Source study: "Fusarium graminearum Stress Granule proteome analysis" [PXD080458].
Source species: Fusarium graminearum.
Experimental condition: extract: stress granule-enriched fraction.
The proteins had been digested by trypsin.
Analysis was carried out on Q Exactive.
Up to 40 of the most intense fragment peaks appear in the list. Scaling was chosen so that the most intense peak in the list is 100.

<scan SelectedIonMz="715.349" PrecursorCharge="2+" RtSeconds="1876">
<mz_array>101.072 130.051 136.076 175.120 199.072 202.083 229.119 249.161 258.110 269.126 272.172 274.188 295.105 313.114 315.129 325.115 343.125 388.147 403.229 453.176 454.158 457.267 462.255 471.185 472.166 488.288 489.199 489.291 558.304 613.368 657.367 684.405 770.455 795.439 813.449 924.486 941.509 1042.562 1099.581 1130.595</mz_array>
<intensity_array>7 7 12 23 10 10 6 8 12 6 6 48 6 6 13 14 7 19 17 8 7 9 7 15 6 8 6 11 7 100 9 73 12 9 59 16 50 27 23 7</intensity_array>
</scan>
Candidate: (+42.01)-SSNGTQEAPIEVR, firm
Mods: acetylation on the N-terminus | Elemental formula: C58H96N18O24 | Calculated mass: 1428.6845 Da | Intensity explained: 79% | Cleavages seen: 10 of 12 | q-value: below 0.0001 | Protein match: UDP-glucose 6-dehydrogenase (FUG_LOCUS72710, A0A2H3GBE5) | Protein positions: 2-14 | Organism: Gibberella zeae | Order not fixed by the main ion series: S2-N3, P9-I10
Peak identities: 101.07 -> imm Q, 130.05 -> b1, 175.12 -> y1, 199.07 -> b2-H2O, 202.08 -> int SN, 229.12 -> int EV, 258.11 -> int QE, 274.19 -> y2, 313.11 -> b3-H2O, 388.15 -> b4, 403.23 -> y3, 462.26 -> y8-H2O++, 471.19 -> b5-H2O, 472.17 -> b5-NH3, 489.20 -> b5, 613.37 -> y5, 684.41 -> y6, 795.44 -> y7-H2O, 813.45 -> y7, 924.49 -> y8-NH3, 941.51 -> y8, 1042.56 -> y9, 1099.58 -> y10